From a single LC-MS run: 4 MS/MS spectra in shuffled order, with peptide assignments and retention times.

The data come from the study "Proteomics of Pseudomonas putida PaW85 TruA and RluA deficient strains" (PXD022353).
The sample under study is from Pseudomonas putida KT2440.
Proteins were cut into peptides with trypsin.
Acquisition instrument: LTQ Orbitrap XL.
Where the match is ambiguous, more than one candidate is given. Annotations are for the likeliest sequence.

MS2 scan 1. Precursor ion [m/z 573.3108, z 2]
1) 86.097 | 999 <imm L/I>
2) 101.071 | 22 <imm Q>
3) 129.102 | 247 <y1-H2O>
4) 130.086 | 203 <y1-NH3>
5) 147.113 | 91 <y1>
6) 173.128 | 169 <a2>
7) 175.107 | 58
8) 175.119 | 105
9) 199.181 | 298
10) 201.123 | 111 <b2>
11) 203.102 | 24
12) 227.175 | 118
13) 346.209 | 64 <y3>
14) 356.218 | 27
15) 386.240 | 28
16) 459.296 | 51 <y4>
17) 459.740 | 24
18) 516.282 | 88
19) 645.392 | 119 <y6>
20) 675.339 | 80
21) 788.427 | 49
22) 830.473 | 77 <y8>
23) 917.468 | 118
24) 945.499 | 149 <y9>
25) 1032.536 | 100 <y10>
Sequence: LSDGQSVLAQK (prob. 0.99)
Probably mixed in: LLEIQEKDR, 2+, precursor 572.32. Ions: y1 175.12, b2 227.18, b3 356.22, y5 675.34, y6 788.43, y7 917.47
RT (min): 65.2

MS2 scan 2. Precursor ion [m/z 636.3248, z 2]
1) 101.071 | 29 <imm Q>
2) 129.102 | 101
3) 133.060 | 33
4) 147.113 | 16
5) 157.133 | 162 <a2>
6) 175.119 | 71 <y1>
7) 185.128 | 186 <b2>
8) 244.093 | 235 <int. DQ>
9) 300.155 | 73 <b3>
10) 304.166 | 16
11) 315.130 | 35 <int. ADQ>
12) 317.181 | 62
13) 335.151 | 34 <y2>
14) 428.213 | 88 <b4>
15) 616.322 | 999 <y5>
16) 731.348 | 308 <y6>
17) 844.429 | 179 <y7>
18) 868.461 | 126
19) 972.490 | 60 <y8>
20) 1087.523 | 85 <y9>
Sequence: LADQLDPALC(cam)R (prob. 0.99)
RT (min): 111.6

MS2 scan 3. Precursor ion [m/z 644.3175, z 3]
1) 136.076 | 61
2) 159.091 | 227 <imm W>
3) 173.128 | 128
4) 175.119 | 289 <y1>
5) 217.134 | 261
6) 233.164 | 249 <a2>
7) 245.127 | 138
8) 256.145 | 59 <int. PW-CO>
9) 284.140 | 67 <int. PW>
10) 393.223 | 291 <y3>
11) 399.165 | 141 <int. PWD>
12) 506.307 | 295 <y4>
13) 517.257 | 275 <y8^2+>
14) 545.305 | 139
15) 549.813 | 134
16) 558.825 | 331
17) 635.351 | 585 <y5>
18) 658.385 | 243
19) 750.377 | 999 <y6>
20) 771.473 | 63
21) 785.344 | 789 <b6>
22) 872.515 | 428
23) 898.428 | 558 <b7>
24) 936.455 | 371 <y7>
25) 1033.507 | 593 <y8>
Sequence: LFEEHEIPWDELAFR (prob. 0.99)
RT (min): 205.3

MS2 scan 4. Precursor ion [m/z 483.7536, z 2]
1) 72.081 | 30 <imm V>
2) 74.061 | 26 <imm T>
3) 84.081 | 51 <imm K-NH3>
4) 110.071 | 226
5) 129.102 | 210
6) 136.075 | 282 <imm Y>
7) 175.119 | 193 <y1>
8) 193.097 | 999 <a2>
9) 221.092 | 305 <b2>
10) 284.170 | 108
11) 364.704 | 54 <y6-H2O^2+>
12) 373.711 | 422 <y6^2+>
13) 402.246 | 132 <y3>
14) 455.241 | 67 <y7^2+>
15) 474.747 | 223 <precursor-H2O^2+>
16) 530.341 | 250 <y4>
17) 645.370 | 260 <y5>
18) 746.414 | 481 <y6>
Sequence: GYTDKQVR (prob. 0.99)
RT (min): 30.0